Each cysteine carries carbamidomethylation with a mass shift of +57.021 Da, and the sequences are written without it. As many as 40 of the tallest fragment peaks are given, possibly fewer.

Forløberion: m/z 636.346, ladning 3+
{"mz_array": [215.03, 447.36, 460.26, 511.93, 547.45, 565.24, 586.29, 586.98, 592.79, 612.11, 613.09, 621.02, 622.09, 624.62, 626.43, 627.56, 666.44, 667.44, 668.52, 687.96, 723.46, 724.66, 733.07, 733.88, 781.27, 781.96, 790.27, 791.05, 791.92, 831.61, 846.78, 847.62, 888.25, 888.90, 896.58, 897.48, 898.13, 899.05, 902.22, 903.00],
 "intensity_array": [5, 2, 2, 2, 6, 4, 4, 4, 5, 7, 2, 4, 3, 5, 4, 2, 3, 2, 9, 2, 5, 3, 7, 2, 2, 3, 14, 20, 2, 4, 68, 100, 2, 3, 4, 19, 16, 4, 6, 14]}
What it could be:
- ITLDELEAERAGVQHLL, probability 0.99
Modified residues: none | Intensity explained: 36% | Bond coverage: 9 of 16 | Precursor neutral mass: 1906.016 Da
Identified fragments: b2 (215.03); y8²⁺ (447.36); y9²⁺ (511.93); y10²⁺ (547.45); y6 (666.44); y12²⁺ (668.52); y13²⁺ (733.07); y14²⁺ (790.27); y15²⁺ (846.78); y16²⁺ (897.48)

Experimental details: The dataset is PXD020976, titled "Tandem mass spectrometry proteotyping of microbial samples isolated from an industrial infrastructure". Cell pellets lysed in LDS buffer with bead-beating, short SDS-PAGE migration, in-gel trypsin digestion, nanoLC C18 gradient, LTQ-Orbitrap XL MS/MS. The proteins underwent trypsin digestion. Fragments were measured at unit resolution, so match them within 0.5 m/z.